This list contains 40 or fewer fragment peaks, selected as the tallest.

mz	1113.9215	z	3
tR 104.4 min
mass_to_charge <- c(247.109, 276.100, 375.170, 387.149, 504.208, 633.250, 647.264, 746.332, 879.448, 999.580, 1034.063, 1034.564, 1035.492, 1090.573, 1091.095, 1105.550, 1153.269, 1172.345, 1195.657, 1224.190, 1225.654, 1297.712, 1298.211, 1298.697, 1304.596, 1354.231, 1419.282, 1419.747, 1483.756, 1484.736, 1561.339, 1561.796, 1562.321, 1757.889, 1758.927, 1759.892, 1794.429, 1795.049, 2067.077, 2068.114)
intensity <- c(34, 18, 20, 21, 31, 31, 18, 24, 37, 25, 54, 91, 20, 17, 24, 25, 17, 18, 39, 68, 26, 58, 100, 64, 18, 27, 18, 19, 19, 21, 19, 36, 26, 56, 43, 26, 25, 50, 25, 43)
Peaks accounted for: 1105.550 (y9), 1561.796 (y13), 1757.889 (y15 +PV), 879.448 (y15++), 2067.077 (y18 +PIV), 1034.063 (y18++), 1195.657 (y21++ +PIL), 1224.190 (y22++ +G), 1297.712 (y23++ +F), 1354.231 (y24++ +I), 247.109 (b2 +VM(ox)), 375.170 (b3 +Q), 504.208 (b4 +E), 633.250 (b5 +E), 746.332 (b6 +I), 1483.756 (b13), 387.149 (int. QEE), 1034.564 (y18++ 13C), 1298.211 (y23++ 13C)
Candidate peptides:
1. VM(ox)QEEIFGPILPIVPVKNVDEAINFINER [good, 90%]
Chemical formula: C152H243N37O45S
Calculated monoisotopic mass: 3338.7585 Da
Mass error: -4.7 ppm
Bond coverage: 12 of 28
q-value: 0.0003
Protein match: Aldehyde dehydrogenase family 3 member A2 (ALDH3A2, P51648)
Residues: 327-355
Protein's organism: Homo sapiens
Precursor neutral mass: 3338.743 Da
Residues the ladder does not order: V1-M2, P9-L11, P12-I13, P15-V16, K17-D20, E21-R29

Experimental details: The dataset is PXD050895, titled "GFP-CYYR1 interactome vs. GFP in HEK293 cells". Material from Homo sapiens was analysed. Conditions of this sample: strain: HEK293; material: cell lysate; extract: GFP-Trap affinity pull-down. The enzyme used for digestion was trypsin. MS instrument: Q Exactive HF-X | fragmentation: HCD.